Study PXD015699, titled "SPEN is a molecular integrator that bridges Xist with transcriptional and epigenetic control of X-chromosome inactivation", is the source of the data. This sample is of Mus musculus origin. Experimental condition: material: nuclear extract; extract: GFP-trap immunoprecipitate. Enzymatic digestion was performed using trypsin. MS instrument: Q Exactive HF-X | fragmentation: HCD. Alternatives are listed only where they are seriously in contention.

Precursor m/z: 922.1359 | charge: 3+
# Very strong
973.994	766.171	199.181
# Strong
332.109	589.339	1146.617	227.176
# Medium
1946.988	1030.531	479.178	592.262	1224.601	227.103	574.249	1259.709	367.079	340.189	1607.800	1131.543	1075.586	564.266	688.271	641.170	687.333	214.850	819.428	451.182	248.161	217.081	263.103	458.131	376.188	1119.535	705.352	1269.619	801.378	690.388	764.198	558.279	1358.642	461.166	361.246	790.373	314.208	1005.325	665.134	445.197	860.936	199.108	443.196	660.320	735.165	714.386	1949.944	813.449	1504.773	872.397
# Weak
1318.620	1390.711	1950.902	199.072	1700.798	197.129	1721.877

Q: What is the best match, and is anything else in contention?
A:
  LLSEDFLPEICNMIAQKETPMLTK: 99%

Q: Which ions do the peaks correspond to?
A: 199.072 [int SE-H2O], 199.108 [int TP], 199.181 [a2], 217.081 [int SE], 227.103 [int PE], 227.176 [b2], 248.161 [y2], 263.103 [int DF], 314.208 [b3], 332.109 [int SED], 340.189 [int LPE], 361.246 [y3], 376.188 [int DFL], 443.196 [int PEIC], 445.197 [int LSED], 479.178 [int SEDF], 558.279 [b5], 589.339 [y5], 687.333 [b6-H2O], 690.388 [y6], 705.352 [b6], 819.428 [y7], 860.936 [y15(2+)], 973.994 [y17(2+)], 1030.531 [y18(2+)], 1075.586 [y9], 1146.617 [y10], 1259.709 [y11], 1269.619 [y22(2+)], 1607.800 [y14], 1946.988 [y17]